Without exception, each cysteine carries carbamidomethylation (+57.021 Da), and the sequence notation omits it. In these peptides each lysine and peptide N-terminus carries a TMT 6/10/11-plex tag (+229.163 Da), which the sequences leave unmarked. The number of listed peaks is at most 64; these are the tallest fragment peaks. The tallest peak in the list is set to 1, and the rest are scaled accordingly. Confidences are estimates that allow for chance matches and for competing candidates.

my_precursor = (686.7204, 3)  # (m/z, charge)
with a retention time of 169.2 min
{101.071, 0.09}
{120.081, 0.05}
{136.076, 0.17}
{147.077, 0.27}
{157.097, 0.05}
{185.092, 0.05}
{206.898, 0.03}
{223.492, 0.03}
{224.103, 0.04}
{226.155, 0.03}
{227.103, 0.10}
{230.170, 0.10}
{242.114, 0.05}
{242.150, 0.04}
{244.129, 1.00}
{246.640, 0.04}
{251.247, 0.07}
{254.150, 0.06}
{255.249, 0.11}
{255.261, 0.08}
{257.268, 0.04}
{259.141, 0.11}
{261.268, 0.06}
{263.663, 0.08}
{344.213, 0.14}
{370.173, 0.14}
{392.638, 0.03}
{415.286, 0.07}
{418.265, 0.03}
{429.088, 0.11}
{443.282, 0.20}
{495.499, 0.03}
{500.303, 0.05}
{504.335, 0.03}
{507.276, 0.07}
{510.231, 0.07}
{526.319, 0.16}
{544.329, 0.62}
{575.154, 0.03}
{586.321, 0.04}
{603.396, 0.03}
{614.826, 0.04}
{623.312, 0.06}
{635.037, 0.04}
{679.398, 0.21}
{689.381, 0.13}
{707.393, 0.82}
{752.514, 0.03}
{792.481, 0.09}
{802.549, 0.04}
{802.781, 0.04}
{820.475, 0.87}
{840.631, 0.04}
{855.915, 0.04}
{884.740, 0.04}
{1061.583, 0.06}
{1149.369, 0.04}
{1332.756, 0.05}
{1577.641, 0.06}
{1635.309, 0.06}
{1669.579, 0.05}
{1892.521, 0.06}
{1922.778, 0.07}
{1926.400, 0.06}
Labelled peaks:
147.077,y1
244.129,y2
344.213,b1
443.282,b2
544.329,b3
707.393,b4
820.475,b5
1061.583,b8
227.103,y2-NH3
526.319,b3-H2O
689.381,b4-H2O
415.286,a2
679.398,a4
792.481,a5
157.097,int. PS-CO
185.092,int. PS
224.103,int. PSG-H2O
242.114,int. PSG
242.150,int. LQ
370.173,int. PSGQ
101.071,Q immonium
136.076,Y immonium
230.170,cleaved tag
Best candidate: NVTYLPSGQGTLLQLPQ
Assignment confidence: 99%
Chemical formula: C90[13C]4H153N22[15N]O28
Bonds covered: 8 of 16
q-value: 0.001
Measured neutral mass: 2057.139 Da

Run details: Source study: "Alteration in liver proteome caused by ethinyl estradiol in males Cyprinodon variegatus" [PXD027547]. This sample is of Cyprinodon variegatus origin. Sample details: run type: fraction series; material: liver; sex: male; TMT mix: 5 ethinyl estradiol 100 ng/L pools and 5 solvent control (DMSO) pools; time: 7 days exposure. The peptides result from digestion with trypsin. Run on LTQ Orbitrap Elite.